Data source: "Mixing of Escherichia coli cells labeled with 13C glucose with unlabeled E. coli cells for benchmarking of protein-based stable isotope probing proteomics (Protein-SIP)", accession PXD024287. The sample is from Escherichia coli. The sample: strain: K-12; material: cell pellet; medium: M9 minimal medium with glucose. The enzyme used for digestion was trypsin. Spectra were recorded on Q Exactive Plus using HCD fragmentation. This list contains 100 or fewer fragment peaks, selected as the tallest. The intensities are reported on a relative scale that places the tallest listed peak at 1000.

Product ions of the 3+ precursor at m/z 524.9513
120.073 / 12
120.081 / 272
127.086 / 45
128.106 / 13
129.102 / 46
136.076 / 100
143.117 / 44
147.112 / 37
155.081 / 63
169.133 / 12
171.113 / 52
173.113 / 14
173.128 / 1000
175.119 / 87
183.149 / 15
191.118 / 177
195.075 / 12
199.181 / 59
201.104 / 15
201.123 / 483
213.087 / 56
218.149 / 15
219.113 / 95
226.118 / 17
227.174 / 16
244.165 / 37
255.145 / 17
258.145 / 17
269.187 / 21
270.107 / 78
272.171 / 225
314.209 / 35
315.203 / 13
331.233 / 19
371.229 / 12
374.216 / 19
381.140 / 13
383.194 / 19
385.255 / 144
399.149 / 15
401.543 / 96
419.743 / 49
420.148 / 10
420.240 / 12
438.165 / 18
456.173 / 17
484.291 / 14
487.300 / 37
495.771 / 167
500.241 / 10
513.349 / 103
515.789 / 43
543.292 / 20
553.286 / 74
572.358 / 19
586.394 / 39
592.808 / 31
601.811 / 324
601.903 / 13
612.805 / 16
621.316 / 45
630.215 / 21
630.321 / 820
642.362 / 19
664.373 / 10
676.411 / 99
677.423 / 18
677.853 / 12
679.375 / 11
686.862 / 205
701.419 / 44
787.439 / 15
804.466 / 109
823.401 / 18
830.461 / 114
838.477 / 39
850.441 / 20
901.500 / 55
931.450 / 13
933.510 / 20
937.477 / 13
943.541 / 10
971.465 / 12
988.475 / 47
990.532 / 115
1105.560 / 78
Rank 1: SLIGPDGEQYKLPR 99%
Formula: C70H113N19O22 | Intensity explained: 73% | Protein: Aerobic respiration control protein ArcA (arcA, P0A9Q3) | Protein's organism: Escherichia coli | Stretches of unproven order: S1-L2
Identified fragments:
- internal-GP-28, 127.086
- imm(Y), 136.076
- internal-IG-28, 143.117
- internal-GP, 155.081
- internal-IG, 171.113
- a(2), 173.128
- y(1), 175.119
- internal-LI-28, 199.181
- b(2), 201.123
- internal-PD, 213.087
- internal-LI, 227.174
- y(2)-17, 255.145
- internal-GPD, 270.107
- y(2), 272.171
- b(3), 314.209
- b(4), 371.229
- internal-IGPD, 383.194
- y(3), 385.255
- internal-PDGE, 399.149
- y(8)^2+, 495.771
- y(4), 513.349
- y(9)^2+, 553.286
- y(10)-18^2+, 592.808
- y(10)^2+, 601.811
- y(11)-18^2+, 621.316
- y(11)^2+, 630.321
- y(5), 676.411
- y(12)-18^2+, 677.853
- y(12)^2+, 686.862
- y(6)-17, 787.439
- y(6), 804.466
- y(7), 933.510
- y(8), 990.532
- y(9), 1105.560